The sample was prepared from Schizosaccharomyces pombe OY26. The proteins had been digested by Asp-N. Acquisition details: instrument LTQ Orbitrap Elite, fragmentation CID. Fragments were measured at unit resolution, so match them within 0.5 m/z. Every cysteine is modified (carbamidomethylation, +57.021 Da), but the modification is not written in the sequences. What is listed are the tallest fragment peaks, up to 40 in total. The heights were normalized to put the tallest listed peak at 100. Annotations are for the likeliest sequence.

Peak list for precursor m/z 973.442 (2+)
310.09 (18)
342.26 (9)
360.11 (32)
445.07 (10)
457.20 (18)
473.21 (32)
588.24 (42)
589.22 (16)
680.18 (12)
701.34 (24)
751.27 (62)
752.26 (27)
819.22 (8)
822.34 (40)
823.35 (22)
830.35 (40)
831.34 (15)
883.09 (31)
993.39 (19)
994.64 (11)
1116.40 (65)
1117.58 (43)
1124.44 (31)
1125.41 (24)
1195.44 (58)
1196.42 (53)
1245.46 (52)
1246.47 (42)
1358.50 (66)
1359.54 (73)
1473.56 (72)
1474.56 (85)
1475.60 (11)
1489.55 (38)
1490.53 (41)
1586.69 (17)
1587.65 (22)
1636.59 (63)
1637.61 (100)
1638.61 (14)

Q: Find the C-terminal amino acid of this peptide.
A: Tyrosine [Y].

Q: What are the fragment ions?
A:
y2: 310.09
y3: 457.20
y5: 751.27
y6: 822.34
y8: 1116.40
y9: 1245.46
y10: 1358.50
y10^2+: 680.18
y11: 1473.56
y12: 1586.69
b3: 360.11
b4: 473.21
b6: 701.34
b7: 830.35
b8: 993.39
b9: 1124.44
b10: 1195.44
b12: 1489.55
b13: 1636.59
b14^2+: 883.09
a4: 445.07
y4 or b5: 588.24
y5 M+1: 752.26
y6 M+1: 823.35
b7 M+1: 831.34
y8 M+1: 1117.58
b9 M+1: 1125.41
b10 M+1: 1196.42
y9 M+1: 1246.47
b12 M+1: 1490.53

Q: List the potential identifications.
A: DPFIDLEYMAYMFKY
Conf.: 0.99